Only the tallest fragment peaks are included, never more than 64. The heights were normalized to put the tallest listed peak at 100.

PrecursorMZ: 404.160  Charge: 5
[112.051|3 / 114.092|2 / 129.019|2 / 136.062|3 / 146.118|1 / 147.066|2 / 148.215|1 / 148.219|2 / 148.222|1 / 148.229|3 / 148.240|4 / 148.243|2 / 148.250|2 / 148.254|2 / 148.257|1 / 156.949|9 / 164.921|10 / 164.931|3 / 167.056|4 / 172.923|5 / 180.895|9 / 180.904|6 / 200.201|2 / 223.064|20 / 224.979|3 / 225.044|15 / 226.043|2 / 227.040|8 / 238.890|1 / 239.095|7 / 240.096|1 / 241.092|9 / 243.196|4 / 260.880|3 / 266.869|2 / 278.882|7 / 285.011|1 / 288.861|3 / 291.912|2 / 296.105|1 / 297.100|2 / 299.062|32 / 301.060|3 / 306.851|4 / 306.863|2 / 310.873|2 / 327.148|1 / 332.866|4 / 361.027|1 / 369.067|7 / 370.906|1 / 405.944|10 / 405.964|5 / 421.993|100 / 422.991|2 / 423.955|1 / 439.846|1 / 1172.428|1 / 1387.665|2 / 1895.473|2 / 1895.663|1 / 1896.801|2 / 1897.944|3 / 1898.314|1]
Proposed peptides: no confident match

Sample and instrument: Species sampled: Mus musculus. Sample details: strain: C57BL/6J; material: pancreatic islets.